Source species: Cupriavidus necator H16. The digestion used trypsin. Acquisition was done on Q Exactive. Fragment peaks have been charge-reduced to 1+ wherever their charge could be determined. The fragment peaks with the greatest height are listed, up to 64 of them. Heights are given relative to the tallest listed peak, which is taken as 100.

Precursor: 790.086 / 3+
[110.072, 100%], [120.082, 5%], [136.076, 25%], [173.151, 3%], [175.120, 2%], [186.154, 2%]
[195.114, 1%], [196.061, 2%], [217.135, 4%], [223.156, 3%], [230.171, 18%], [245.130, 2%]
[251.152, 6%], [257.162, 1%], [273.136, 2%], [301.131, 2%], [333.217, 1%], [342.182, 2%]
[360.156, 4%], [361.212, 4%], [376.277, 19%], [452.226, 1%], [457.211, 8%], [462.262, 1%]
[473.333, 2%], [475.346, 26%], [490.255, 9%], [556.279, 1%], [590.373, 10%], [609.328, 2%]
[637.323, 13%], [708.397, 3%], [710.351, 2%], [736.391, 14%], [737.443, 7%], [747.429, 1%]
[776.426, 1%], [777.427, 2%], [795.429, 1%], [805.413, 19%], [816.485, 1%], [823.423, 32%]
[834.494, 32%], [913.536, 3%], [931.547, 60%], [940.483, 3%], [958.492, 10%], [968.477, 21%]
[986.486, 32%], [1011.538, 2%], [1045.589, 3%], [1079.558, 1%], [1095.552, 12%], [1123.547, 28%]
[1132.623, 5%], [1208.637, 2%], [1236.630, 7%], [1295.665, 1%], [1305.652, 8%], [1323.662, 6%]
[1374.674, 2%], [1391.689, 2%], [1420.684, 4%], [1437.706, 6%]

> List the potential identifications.
[TMT6plex]-MEFVSYHLSNPPFDVK[TMT6plex] (0.99)

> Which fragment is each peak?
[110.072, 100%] [imm. H], [120.082, 5%] [imm. F], [136.076, 25%] [imm. Y], [173.151, 3%] [none], [175.120, 2%] [none], [186.154, 2%] [none]
[195.114, 1%] [PP internal], [196.061, 2%] [none], [217.135, 4%] [PF-CO internal], [223.156, 3%] [HL-CO internal], [230.171, 18%] [whole tag], [245.130, 2%] [PF internal]
[251.152, 6%] [HL internal], [257.162, 1%] [none], [273.136, 2%] [YH-CO internal], [301.131, 2%] [YH internal], [333.217, 1%] [a1], [342.182, 2%] [PPF internal]
[360.156, 4%] [PFD internal], [361.212, 4%] [b1], [376.277, 19%] [y1], [452.226, 1%] [HLSN internal], [457.211, 8%] [PPFD internal], [462.262, 1%] [a2]
[473.333, 2%] [none], [475.346, 26%] [y2], [490.255, 9%] [b2], [556.279, 1%] [PPFDV internal], [590.373, 10%] [y3], [609.328, 2%] [a3]
[637.323, 13%] [b3], [708.397, 3%] [a4], [710.351, 2%] [b10-H2O(2+)], [736.391, 14%] [b4], [737.443, 7%] [y4], [747.429, 1%] [none]
[776.426, 1%] [none], [777.427, 2%] [none], [795.429, 1%] [a5], [805.413, 19%] [b5-H2O], [816.485, 1%] [y5-H2O], [823.423, 32%] [b5]
[834.494, 32%] [y5], [913.536, 3%] [y6-H2O], [931.547, 60%] [y6], [940.483, 3%] [none], [958.492, 10%] [a6], [968.477, 21%] [b6-H2O]
[986.486, 32%] [b6], [1011.538, 2%] [none], [1045.589, 3%] [y7], [1079.558, 1%] [none], [1095.552, 12%] [a7], [1123.547, 28%] [b7]
[1132.623, 5%] [y8], [1208.637, 2%] [a8], [1236.630, 7%] [b8], [1295.665, 1%] [a9], [1305.652, 8%] [b9-H2O], [1323.662, 6%] [b9]
[1374.674, 2%] [none], [1391.689, 2%] [none], [1420.684, 4%] [b10-NH3], [1437.706, 6%] [b10]

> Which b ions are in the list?
b1, b2, b3, b4, b5, b6, b7, b8, b9 and b10.

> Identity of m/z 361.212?
Assignment for m/z 361.212: b1, i.e. the first residue (M), charge 1+.

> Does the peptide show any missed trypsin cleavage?
The peptide contains none.